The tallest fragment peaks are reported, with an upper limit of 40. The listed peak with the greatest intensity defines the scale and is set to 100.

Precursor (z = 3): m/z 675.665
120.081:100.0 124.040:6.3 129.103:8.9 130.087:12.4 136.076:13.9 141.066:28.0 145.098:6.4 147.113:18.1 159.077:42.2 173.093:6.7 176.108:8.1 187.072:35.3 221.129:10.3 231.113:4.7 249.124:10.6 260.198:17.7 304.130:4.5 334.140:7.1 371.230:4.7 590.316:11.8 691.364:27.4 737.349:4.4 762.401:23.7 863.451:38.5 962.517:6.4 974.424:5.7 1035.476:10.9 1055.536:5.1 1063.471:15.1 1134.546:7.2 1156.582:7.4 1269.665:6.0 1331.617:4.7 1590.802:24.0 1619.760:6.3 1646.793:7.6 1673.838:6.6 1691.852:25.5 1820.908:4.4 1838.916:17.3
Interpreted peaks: no ion series assigned
Putative peptide: no reliable match
Measured neutral mass: 2023.973 Da

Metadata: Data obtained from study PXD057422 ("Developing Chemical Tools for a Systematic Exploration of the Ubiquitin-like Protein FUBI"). The sample is from Homo sapiens. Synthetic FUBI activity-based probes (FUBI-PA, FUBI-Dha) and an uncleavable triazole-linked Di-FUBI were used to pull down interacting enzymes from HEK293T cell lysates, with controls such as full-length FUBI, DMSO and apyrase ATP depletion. Recorded for this sample: strain: HEK293T; material: cell lysate pulldown; extract: neutravidin affinity pulldown. The protein sample was treated with trypsin for digestion. The instrument used was Orbitrap Exploris 480. Peaks come from MaxQuant's processed lists, in which most multiply charged fragments are given as 1+.